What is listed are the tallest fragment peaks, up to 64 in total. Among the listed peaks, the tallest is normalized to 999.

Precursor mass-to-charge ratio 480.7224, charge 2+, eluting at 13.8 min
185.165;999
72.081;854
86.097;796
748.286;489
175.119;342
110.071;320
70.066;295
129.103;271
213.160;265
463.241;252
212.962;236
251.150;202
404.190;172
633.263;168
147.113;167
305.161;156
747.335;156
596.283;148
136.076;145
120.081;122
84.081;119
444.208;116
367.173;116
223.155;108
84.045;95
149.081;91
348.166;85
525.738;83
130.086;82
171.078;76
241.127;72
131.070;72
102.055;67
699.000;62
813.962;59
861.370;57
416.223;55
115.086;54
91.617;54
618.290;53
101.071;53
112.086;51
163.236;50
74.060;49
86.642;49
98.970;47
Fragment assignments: 185.165 a2; 72.081 imm V; 86.097 imm L/I; 748.286 y7; 175.119 y1; 213.160 b2; 404.190 y4; 633.263 y6; 861.370 y8; 112.086 imm R-NH3
Plausible peptides:
  VLDNDGGDR [0.99]
Modifications: none
Formula: C37H61N13O17
Precursor mass error: -0.6 ppm
Intensity explained: 50%
Protein match: BAR/IMD domain-containing adapter protein 2 (BAIAP2, Q5EAD0)
Position in protein: 435-443
Species: Bos taurus
Residues the ladder does not order: N4-D5, G6-D8

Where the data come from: Sample origin: Bos taurus. Conditions of this sample: strain: German Holstein; material: kidney cortex and medulla; medium: total mixed ration, 15% crude protein. Digestion was done with trypsin. Run on Q Exactive HF.